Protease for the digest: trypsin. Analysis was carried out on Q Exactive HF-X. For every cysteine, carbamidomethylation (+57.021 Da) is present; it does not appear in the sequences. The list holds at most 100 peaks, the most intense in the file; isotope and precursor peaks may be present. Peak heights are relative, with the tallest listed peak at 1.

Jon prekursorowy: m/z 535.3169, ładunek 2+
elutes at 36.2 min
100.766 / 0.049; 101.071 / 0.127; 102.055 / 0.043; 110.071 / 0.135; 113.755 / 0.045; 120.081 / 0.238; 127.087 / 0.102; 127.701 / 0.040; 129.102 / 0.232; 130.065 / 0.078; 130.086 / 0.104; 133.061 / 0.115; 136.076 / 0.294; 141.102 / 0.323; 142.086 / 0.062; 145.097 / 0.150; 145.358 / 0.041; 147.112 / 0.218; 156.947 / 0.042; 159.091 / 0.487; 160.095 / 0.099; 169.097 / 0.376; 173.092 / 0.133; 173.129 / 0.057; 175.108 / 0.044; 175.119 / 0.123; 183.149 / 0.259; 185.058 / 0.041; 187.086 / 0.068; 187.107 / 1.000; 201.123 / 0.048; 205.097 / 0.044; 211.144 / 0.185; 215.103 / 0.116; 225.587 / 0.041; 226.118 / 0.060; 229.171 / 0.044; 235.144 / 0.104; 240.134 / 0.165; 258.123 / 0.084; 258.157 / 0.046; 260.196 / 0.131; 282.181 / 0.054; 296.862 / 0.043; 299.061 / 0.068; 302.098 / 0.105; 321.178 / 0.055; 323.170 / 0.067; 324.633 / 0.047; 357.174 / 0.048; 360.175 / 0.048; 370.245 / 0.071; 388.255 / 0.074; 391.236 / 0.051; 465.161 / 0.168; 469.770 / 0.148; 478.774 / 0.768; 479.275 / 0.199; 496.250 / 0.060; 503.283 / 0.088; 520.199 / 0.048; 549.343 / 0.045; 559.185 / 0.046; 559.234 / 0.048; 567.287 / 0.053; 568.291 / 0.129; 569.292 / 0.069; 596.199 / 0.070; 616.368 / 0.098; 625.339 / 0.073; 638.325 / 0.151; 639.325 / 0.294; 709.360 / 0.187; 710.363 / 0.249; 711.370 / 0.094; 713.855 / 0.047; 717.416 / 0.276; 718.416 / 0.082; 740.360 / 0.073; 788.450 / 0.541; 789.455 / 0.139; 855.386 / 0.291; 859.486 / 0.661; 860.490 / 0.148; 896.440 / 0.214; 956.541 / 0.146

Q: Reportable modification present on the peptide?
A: Nope.

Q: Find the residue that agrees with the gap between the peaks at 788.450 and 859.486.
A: The match is alanine (A): gap 71.036, residue mass 71.037.

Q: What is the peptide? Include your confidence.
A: LPAATIDQLK
Chance of being right: 99%
Close rivals: none

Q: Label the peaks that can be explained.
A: 147.112: y1, 260.196: y2, 388.255: y3, 503.283: y4, 616.368: y5, 717.416: y6, 788.450: y7, 859.486: y8, 956.541: y9, 478.774: y9++, 211.144: b2, 282.181: b3, 129.102: y1-H2O, 130.086: y1-NH3, 370.245: y3-H2O, 469.770: y9-H2O++, 549.343: b6-H2O, 183.149: a2, 240.134: internal PAA, 357.174: internal IDQ, 569.292: internal PAATID, 101.071: imm. Q, 479.275: y9++ isotope, 718.416: y6 isotope, 789.455: y7 isotope, 860.490: y8 isotope